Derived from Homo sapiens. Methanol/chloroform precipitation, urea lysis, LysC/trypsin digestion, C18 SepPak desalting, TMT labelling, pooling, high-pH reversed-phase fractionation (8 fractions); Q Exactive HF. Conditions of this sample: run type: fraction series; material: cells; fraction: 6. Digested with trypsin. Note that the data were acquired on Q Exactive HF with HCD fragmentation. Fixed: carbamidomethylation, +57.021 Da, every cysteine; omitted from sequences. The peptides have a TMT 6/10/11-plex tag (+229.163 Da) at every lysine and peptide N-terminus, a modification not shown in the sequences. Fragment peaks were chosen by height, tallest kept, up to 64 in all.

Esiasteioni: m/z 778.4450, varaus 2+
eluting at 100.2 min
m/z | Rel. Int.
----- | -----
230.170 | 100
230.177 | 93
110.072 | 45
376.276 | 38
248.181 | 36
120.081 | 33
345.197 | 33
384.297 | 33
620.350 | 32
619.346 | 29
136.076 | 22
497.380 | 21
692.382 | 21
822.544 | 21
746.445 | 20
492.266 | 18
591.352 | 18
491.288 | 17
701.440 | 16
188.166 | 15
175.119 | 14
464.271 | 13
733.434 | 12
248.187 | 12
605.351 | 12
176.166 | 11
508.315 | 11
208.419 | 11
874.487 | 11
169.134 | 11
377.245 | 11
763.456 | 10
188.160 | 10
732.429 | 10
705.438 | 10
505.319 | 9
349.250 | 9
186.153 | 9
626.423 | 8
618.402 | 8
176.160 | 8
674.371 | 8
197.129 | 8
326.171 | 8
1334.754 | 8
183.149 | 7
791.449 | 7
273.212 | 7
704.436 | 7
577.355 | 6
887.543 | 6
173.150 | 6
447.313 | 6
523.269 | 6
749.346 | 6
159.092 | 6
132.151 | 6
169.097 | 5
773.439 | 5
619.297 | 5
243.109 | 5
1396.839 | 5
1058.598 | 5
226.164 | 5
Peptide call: DFLSVM(ox)LEK
Confidence in the match: very strong, 99%
Close rivals: nothing close
Modifications: oxidation on M6; Precursor error: +1.4 ppm; Explained intensity: 37%; Bonds covered: 8 of 8; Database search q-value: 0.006; From protein: Glutathione S-transferase kappa 1 (GSTK1, Q9Y2Q3); Position in protein: 86-94
Fragment matches: 376.276 [y1], 505.319 [y2], 618.402 [y3], 345.197 [b1], 492.266 [b2], 605.351 [b3], 692.382 [b4], 791.449 [b5], 701.440 [y4-CH4SO], 887.543 [y6-CH4SO], 674.371 [b4-H2O], 773.439 [b5-H2O], 874.487 [b6-CH4SO], 464.271 [a2], 577.355 [a3], 763.456 [a5], 746.445 [precursor-CH4SO++], 120.081 [Imm-F], 230.170 [cleaved tag]